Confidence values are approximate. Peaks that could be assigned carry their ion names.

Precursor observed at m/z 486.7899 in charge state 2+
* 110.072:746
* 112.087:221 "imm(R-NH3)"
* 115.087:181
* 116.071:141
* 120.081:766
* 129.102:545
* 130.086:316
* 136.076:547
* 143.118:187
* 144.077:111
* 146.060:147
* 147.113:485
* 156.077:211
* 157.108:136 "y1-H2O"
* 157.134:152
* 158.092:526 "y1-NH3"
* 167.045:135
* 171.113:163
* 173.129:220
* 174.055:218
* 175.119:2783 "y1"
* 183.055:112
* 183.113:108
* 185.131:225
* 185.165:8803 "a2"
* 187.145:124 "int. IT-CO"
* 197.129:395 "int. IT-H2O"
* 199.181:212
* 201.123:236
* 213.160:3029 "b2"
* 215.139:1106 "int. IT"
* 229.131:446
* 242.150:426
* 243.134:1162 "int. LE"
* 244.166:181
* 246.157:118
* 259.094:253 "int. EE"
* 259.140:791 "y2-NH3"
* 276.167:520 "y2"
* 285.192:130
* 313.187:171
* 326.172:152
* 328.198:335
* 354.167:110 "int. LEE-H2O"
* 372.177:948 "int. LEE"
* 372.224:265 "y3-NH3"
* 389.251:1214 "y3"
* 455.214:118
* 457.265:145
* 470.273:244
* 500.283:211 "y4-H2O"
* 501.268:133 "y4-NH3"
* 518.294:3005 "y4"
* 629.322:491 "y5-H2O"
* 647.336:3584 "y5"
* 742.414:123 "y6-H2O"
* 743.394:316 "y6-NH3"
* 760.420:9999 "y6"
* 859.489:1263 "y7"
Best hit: LVLEEITR, almost certain
Modified residues: none
Calculated monoisotopic mass: 971.5651 Da
Mass error: +0.1 ppm
Share of listed intensity explained: 83%
Stretches of unproven order: none

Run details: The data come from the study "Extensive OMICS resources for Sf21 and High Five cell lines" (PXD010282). Species listed for the study: Spodoptera frugiperda and Trichoplusia ni. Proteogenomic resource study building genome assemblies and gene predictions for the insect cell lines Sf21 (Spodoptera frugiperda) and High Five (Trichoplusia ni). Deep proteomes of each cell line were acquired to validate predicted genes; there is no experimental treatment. Sample details: strain: Sf21; material: cells; extract: tryptic peptides, high pH reversed-phase prefractionated; method: MaxQuant Andromeda peak list, HCD FTMS. Cleaved with trypsin. Where isotope peaks gave a fragment's charge, it was converted to its singly charged m/z.